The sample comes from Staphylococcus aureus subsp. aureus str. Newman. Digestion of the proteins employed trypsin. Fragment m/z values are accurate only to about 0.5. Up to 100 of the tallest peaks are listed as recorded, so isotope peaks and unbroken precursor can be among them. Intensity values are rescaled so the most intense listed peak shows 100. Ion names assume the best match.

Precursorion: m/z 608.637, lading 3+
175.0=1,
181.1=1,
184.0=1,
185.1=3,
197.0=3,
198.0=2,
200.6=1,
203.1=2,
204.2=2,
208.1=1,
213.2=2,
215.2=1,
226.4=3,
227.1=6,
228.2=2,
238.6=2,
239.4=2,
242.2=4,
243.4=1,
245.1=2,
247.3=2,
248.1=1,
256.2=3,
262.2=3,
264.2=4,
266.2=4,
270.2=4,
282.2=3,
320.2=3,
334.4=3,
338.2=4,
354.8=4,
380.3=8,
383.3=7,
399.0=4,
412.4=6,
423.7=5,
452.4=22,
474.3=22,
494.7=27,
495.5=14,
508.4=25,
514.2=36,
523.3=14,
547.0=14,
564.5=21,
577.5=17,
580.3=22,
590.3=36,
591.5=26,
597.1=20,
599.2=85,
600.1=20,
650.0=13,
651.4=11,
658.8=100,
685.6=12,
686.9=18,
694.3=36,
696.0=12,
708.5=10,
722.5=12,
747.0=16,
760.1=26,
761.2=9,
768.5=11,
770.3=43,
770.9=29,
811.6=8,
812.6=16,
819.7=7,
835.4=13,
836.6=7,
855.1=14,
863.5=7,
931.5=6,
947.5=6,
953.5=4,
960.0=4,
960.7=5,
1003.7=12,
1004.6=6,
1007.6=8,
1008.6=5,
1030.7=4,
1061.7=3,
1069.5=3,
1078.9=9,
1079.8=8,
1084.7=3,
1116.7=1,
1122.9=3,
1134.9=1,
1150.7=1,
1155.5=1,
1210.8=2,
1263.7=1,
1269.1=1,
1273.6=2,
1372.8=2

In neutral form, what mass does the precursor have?
1822.889 Da, where the mass equals 3 times (m/z − 1.00728).

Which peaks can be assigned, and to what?
- 658.8: y_12^2
- 694.3: y_13^2
- 494.7: b_9^2
- 508.4: b_5
- 452.4: y_4
- 686.9: b_13^2
- 523.3: y_5
- 651.4: b_12^2
- 768.5: b_7
- 708.5: y_7
- 811.6: b_16-H2O^2
- 931.5: b_8
- 354.8: y_7^2
- 338.2: b_3
- 320.2: b_3-H2O
- 256.2: y_2
- 262.2: y_5^2
- 185.1: y_1

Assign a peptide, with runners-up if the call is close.
SSYVAPYYGQNAAPVAR(+10)
Estimated confidence: 0.99

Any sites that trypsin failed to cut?
Missed sites: 0.

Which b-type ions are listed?
b3, b5, b7, b8, b9, b12 and b13.